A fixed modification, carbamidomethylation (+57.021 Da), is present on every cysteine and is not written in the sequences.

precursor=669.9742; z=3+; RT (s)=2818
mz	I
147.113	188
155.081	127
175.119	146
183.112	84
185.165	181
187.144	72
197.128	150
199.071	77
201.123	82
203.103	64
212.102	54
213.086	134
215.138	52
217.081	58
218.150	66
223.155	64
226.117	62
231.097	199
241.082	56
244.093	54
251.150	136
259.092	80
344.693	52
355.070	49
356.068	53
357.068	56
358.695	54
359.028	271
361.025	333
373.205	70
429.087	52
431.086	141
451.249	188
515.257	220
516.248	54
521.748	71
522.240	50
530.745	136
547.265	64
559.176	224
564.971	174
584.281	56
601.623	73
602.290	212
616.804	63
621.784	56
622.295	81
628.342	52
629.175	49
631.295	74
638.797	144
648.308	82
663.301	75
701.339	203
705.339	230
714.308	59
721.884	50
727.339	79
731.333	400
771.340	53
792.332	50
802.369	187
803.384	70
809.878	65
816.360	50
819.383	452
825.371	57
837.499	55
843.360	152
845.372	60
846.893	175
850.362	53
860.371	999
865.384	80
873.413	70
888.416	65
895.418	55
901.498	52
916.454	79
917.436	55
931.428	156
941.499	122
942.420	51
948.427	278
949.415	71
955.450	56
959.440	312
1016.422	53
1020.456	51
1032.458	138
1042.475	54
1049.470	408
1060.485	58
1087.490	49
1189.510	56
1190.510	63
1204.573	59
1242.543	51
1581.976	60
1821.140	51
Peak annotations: 147.113 is y1; 218.150 is y2; 547.265 is y5; 648.308 is y6; 705.339 is y7; 819.383 is y8; 948.427 is y9; 1049.470 is y10; 515.257 is b4; 602.290 is b5; 731.333 is b6; 860.371 is b7; 959.440 is b8; 1060.485 is b9; 530.745 is b9++; 1189.510 is b10; 201.123 is y2-NH3; 631.295 is y6-NH3; 802.369 is y8-NH3; 1032.458 is y10-NH3; 584.281 is b5-H2O; 714.308 is b6-NH3; 843.360 is b7-NH3; 942.420 is b8-NH3; 1042.475 is b9-H2O; 521.748 is b9-H2O++; 522.240 is b9-NH3++; 199.071 is SE-H2O internal; 203.103 is TE-CO internal; 213.086 is TE-H2O internal; 217.081 is SE internal; 231.097 is TE internal; 241.082 is EE-H2O internal; 244.093 is EN internal; 259.092 is EE internal; 1190.510 is b10 isotope
Interpretation: (+43.01)-RSEVSEEVTENGTEEAAK [0.99]
Modifications: carbamylation on the N-terminus | Molecular formula: C79H130N24O37 | Share of listed intensity explained: 51% | From protein: DNA-directed RNA polymerase I subunit RPA43 (POLR1F, Q3B726) | Protein positions: 207-224

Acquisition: The sample analysed here came from Homo sapiens. Experimental condition: strain: NB4; material: cells; medium: RPMI-1640; method: label-free nanoLC-MS/MS, Q Exactive, Top10 HCD. Enzymatic digestion was performed using trypsin. Which fragmentation method? HCD.